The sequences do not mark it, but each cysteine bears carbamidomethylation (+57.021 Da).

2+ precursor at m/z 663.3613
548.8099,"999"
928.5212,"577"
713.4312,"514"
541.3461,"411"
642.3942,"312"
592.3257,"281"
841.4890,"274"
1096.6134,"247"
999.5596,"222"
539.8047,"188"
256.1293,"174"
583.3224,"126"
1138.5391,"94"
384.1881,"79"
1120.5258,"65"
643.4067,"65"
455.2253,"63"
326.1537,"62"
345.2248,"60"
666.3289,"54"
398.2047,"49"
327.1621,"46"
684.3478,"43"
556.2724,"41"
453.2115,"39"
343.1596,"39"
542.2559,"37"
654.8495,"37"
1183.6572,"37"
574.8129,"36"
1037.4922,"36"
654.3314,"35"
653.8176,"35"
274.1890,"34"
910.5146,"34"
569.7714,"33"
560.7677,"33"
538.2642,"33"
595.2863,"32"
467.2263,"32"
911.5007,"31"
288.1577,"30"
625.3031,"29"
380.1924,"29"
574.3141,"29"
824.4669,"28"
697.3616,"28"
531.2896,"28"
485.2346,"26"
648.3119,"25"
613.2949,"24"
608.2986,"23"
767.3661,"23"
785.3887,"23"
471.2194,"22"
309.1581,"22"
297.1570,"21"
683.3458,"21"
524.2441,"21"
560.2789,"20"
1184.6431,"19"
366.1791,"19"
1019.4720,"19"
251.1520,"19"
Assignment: AASPASQATPVAVR
Estimated confidence: 99%
Chemical formula: C56H96N18O19; Calculated monoisotopic mass: 1324.7099 Da; Mass error: -1.4 ppm; Matched intensity: 81%; Backbone bonds with an ion: 10 of 13; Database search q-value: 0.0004; Observed mass: 1324.708 Da; Cleavage: one end was not made by the enzyme; Order not fixed by the main ion series: P10-V11, V13-R14
Fragment ions:
  548.81 y11++
  928.52 y9
  713.43 y7
  541.35 y5
  642.39 y6
  592.33 y12++
  841.49 y8
  1096.61 y11
  999.56 y10
  539.80 y11-H2O++
  256.13 int. ASP
  583.32 y12-H2O++
  384.19 int. PASQ
  455.23 int. PASQA
  345.22 y3
  398.20 b5
  556.27 int. PASQAT
  343.16 int. SPAS
  654.85 precursor-NH3++
  274.19 y2
  910.51 y9-H2O
  595.29 b7-H2O
  467.23 b6-H2O
  911.50 y9-NH3
  380.19 b5-H2O
  824.47 y8-NH3
  485.23 b6
  613.29 b7
  767.37 b9-H2O
  309.16 b4-H2O

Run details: This one is from Myxococcus xanthus. Recorded for this sample: material: cells; treatment: biotin 100 µM and cephalexin 35 µg/ml; time: 4 h; medium: 1% CTT liquid medium; extract: streptavidin enrichment of biotinylated proteins, on-bead tryptic digest. The proteins underwent trypsin digestion. Instrument: Orbitrap Exploris 480; fragmentation: HCD.